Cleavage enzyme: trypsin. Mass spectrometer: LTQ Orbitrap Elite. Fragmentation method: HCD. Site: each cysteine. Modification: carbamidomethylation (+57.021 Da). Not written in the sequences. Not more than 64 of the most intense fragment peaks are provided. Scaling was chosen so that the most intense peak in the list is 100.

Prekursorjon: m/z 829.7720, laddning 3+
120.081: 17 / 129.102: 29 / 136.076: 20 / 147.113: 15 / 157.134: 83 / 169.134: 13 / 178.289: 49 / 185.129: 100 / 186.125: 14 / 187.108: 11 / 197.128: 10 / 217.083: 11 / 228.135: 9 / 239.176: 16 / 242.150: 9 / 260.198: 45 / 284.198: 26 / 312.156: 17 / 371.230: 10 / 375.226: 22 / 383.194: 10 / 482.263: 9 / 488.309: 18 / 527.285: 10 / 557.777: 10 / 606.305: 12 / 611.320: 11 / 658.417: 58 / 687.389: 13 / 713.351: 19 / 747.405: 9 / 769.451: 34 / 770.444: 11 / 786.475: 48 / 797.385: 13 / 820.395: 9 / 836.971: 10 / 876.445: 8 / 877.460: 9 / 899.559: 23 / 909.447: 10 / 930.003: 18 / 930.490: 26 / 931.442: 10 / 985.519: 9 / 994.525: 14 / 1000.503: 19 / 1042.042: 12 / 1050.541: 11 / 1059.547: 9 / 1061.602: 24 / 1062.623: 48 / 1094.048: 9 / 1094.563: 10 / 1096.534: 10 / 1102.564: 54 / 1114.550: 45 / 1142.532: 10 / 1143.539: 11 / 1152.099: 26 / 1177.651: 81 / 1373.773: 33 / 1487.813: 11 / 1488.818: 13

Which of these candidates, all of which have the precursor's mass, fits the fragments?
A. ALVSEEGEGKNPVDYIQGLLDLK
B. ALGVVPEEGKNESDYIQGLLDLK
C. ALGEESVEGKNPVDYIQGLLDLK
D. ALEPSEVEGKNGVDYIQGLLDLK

A. Totals of matched b and y ions: 25 for A, 16 for B, 22 for C and 15 for D.

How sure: 99%
Matched peaks:
| m/z | ion |
|---|---|
| 147.113 | y1 |
| 260.198 | y2 |
| 375.226 | y3 |
| 488.309 | y4 |
| 658.417 | y6 |
| 786.475 | y7 |
| 899.559 | y8 |
| 1062.623 | y9 |
| 1177.651 | y10 |
| 1373.773 | y12 |
| 687.389 | y12^2 |
| 1487.813 | y13 |
| 836.971 | y15^2 |
| 930.003 | y17^2 |
| 994.525 | y18^2 |
| 1102.564 | y20^2 |
| 1152.099 | y21^2 |
| 185.129 | b2 |
| 284.198 | b3 |
| 371.230 | b4 |
| 1000.503 | b10 |
| 1114.550 | b11 |
| 557.777 | b11^2 |
| 606.305 | b12^2 |
| 713.351 | b14^2 |
| 129.102 | y1-H2O |
| 769.451 | y7-NH3 |
| 985.519 | y18-H2O^2 |
| 1050.541 | y19-NH3^2 |
| 1094.048 | y20-NH3^2 |
| 482.263 | b5-H2O |
| 1096.534 | b11-H2O |
| 157.134 | a2 |
| 169.134 | int. PV-CO |
| 186.125 | int. GK |
| 187.108 | int. VS |
| 197.128 | int. PV |
| 217.083 | int. SE |
| 242.150 | int. IQ |
| 312.156 | int. PVD |
| 136.076 | imm Y |
| 1488.818 | y13 iso1 |